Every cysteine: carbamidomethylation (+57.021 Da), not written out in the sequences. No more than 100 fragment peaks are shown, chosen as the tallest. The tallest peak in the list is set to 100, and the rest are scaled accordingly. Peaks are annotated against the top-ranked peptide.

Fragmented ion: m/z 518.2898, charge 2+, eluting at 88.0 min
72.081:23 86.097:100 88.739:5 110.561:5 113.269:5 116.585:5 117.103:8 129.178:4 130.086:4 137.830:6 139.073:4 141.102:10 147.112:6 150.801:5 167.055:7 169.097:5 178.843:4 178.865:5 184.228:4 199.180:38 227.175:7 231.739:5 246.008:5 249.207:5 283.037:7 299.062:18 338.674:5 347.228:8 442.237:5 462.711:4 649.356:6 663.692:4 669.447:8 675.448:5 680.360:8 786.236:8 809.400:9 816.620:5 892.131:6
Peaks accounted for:
ion	m/z
y1 +K	147.112
y3 +SI	347.228
y6 +AFD	680.360
y7 +E	809.400
b2 +LL	227.175
y1-NH3	130.086
a2	199.180
Imm-L/I	86.097
Top candidate: LLEAFDSIK (prob. 0.98)
PTMs: none | Mass error: +0.2 ppm | Intensity explained: 47% | Bonds covered: 4 of 8 | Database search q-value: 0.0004 | Measured neutral mass: 1034.565 Da | Stretches of unproven order: A4-D6, S7-I8

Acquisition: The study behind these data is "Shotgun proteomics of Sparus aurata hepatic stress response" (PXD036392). The biological material was derived from Sparus aurata. Protein digestion was performed with trypsin. For these measurements the instrument was Q Exactive.